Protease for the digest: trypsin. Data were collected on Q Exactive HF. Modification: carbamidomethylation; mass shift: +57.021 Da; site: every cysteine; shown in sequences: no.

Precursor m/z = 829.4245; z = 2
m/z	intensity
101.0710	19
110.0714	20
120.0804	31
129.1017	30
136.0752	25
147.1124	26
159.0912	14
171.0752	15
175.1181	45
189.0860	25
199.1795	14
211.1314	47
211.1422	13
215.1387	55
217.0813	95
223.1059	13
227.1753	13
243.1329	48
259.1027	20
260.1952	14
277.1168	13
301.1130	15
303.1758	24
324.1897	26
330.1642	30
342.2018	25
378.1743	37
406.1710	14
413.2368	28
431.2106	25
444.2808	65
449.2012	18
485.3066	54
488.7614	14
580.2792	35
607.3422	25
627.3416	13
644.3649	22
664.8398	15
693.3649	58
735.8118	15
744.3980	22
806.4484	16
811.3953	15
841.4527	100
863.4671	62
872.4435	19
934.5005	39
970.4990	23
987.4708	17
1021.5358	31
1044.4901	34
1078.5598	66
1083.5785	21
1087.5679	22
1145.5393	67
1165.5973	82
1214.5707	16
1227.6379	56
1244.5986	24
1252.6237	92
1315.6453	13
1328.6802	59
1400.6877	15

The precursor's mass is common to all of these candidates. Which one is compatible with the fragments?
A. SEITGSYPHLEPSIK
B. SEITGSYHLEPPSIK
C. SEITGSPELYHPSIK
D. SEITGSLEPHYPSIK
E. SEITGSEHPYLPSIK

The answer is SEITGSLEPHYPSIK, option D. Matches (b and y ions) = 11 for A, 11 for B, 12 for C, 15 for D and 11 for E.

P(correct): 99%
Peak identities:
ion	m/z
imm(H)	110.0714
y1-H2O	129.1017
imm(Y)	136.0752
y1	147.1124
a2	189.0860
b2	217.0813
y2	260.1952
b3	330.1642
b4	431.2106
y4	444.2808
y5	607.3422
y12++	664.8398
y6	744.3980
y7	841.4527
y8	970.4990
y9	1083.5785
b11	1214.5707
y11	1227.6379
y12	1328.6802
Probable co-eluting peptide: EIVAVTGDGTNDGPALK [z=2] - b2 243.1329, b3 342.2018, b4 413.2368, y5 485.3066, y9 872.4435, y10 987.4708, y11 1044.4901, y12 1145.5393, y13 1244.5986, y14 1315.6453